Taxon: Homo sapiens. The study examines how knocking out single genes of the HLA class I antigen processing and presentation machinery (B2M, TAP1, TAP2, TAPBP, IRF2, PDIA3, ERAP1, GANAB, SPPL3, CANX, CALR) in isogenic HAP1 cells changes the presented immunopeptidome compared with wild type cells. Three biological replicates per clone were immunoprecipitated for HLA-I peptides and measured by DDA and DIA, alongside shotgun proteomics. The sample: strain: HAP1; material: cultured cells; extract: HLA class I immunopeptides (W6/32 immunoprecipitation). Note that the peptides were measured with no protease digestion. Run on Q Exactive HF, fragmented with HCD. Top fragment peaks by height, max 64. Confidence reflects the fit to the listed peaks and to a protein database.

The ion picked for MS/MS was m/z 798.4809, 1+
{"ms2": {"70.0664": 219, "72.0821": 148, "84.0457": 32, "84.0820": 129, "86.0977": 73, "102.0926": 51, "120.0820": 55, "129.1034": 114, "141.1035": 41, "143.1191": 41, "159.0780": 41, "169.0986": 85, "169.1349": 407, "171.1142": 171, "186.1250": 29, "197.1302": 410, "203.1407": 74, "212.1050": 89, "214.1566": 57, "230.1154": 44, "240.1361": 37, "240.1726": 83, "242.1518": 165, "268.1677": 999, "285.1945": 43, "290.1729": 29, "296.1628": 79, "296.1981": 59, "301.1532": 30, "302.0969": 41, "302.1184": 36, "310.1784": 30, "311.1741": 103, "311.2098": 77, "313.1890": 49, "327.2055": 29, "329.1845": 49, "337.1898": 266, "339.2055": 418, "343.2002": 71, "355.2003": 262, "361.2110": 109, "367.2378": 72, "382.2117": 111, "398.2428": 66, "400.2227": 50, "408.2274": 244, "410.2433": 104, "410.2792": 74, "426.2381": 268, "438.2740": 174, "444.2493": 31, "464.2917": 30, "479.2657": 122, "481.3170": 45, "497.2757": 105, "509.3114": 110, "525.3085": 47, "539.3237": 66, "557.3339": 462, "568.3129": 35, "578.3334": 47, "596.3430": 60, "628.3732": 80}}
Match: AVAPVASAL [99%]
Mods: none; Monoisotopic mass: 797.4647 Da; Precursor mass error: +11.2 ppm; Protein: Myc-associated zinc finger protein (MAZ, P56270)
Fragment assignments:
ion	m/z
P immonium	70.0664
V immonium	72.0821
L/I immonium	86.0977
a2	143.1191
b2	171.1142
y2	203.1407
internal ASA-H2O	212.1050
a3	214.1566
internal ASA	230.1154
b3	242.1518
internal VAP	268.1677
y3	290.1729
a4	311.2098
internal VASA	329.1845
b4	339.2055
y4-H2O	343.2002
internal PVAS	355.2003
y4	361.2110
internal VAPV	367.2378
a5	410.2792
internal PVASA	426.2381
b5	438.2740
a6	481.3170
b6	509.3114
y6-H2O	539.3237
y6	557.3339
b7-H2O	578.3334
b7	596.3430
y7	628.3732